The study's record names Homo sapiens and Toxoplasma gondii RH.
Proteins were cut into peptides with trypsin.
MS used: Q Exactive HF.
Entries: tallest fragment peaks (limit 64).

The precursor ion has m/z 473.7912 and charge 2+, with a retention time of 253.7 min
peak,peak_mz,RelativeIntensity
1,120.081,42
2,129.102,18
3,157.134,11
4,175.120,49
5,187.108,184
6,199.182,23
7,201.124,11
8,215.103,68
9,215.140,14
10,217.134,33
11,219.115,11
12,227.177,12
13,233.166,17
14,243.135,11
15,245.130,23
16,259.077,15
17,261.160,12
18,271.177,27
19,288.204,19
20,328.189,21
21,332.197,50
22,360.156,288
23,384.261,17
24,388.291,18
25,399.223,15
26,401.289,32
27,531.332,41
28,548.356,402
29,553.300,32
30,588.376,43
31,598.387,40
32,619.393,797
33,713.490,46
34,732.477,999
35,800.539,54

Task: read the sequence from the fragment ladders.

The precursor has m/z 473.7912 and charge 2+, which gives a neutral mass of 945.568 Da.

y ions read from the C-terminal end; the starting point is water plus a proton (19.018):
y1 175.120: +156.102 = R
y2 288.204: +113.084 = L/I
y3 401.289: +113.085 = L/I
y4 548.356: +147.067 = F
y5 619.393: +71.037 = A
y6 732.477: +113.084 = L/I
What remains between the final y ion and the whole peptide (MH+)? 214.10 = a gap that could be D + V

With a proton (1.007) as the starting point, the b ladder from the N-terminus reads:
b2 215.103: +214.096 = a gap that could be D + V
b3 328.189: +113.086 = L/I
b4 399.223: +71.034 = A

Sequence with mass gaps: [214.096]LAFLLR. L = Leu or Ile.

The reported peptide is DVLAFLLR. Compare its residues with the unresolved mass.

DV weighs 214.095, for the gap of 214.096.
The peptide's calculated mass is 945.565 Da.

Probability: 0.99
Fragment annotation: 175.120 -> y1 +R, 288.204 -> y2 +L, 401.289 -> y3 +L, 548.356 -> y4 +F, 619.393 -> y5 +A, 732.477 -> y6 +L, 215.103 -> b2 +DV, 328.189 -> b3 +L, 399.223 -> b4 +A, 271.177 -> y2-NH3, 384.261 -> y3-NH3, 531.332 -> y4-NH3, 187.108 -> a2, 199.182 -> internal LL-CO, 219.115 -> internal AF, 227.177 -> internal LL, 233.166 -> internal FL-CO, 261.160 -> internal FL, 332.197 -> internal LAF, 120.081 -> imm(F)